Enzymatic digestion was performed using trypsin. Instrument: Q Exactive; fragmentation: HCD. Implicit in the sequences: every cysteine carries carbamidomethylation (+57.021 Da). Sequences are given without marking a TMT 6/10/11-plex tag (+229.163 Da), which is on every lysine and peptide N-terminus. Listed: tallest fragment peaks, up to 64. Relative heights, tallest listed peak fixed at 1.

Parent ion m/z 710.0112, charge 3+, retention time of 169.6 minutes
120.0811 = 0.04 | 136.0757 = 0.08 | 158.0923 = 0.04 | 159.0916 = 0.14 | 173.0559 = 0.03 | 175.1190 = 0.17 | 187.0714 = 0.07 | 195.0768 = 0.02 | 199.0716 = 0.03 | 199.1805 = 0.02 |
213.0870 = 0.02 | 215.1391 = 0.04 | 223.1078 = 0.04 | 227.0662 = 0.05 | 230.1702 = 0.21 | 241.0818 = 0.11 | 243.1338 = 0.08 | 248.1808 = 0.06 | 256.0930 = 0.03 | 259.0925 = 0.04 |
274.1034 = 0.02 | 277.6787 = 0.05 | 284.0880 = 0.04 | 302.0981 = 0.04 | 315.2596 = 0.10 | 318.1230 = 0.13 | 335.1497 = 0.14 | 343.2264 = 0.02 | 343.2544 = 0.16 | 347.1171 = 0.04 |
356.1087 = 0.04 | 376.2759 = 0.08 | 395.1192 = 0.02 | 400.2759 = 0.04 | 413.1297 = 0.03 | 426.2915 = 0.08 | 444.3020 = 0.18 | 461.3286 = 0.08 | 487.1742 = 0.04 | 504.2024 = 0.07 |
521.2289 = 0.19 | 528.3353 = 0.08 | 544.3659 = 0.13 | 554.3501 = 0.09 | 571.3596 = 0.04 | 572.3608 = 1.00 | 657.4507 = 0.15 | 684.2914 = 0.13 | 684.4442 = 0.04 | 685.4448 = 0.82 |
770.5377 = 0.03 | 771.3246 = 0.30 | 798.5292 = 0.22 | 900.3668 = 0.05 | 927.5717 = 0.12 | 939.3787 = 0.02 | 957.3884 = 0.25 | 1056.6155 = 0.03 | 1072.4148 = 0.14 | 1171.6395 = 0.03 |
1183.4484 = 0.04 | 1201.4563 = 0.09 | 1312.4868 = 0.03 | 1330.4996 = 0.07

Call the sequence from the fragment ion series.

Precursor m/z 710.0112 at 3+ works out to 2127.012 Da neutral mass.

Reading the y ions from the C-terminus, with water plus a proton (19.018) as the start:
y1 175.1190: +156.1012 = R
y2 335.1497: +160.0307 = C(+57.02)
y3 521.2289: +186.0792 = W
y4 684.2914: +163.0625 = Y
y5 771.3246: +87.0332 = S
y6 900.3668: +129.0422 = E
y7 957.3884: +57.0216 = G
y8 1072.4148: +115.0264 = D
y9 1201.4563: +129.0415 = E
y10 1330.4996: +129.0433 = E
From the final y ion to the whole peptide (MH+): 797.52 = an unread stretch

b ions, from the N-terminus, starting at a proton (1.007):
b1 343.2544: +342.2471 = L/I with the terminal +229.16
b2 444.3020: +101.0476 = T
b3 572.3608: +128.0588 = Q
b4 685.4448: +113.0840 = L/I
b5 798.5292: +113.0844 = L/I
b6 927.5717: +129.0425 = E
b7 1056.6155: +129.0438 = E
b8 1171.6395: +115.0240 = D

So the match is ITQLLEEDGESYWCR, and its mass works out to 2127.015 Da. Caveat: nothing in these steps tells L from I.

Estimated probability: 99%
Annotation: 136.0757: Imm-Y, 158.0923: y1-NH3, 159.0916: Imm-W, 173.0559: int(DG), 175.1190: y1, 187.0714: int(GE), 215.1391: int(LE-CO), 230.1702: tag ion, 241.0818: int(EE-H2O), 243.1338: int(LE), 256.0930: int(GES-H2O), 259.0925: int(EE), 274.1034: int(GES), 284.0880: int(EDG-H2O), 302.0981: int(EDG), 315.2596: a1, 318.1230: y2-NH3, 335.1497: y2, 343.2544: b1, 347.1171: int(WC), 426.2915: b2-H2O, 444.3020: b2, 504.2024: y3-NH3, 521.2289: y3, 544.3659: a3, 554.3501: b3-H2O, 572.3608: b3, 657.4507: a4, 684.2914: y4, 685.4448: b4, 770.5377: a5, 771.3246: y5, 798.5292: b5, 900.3668: y6, 927.5717: b6, 939.3787: y7-H2O, 957.3884: y7, 1056.6155: b7, 1072.4148: y8, 1171.6395: b8, 1183.4484: y9-H2O, 1201.4563: y9, 1312.4868: y10-H2O, 1330.4996: y10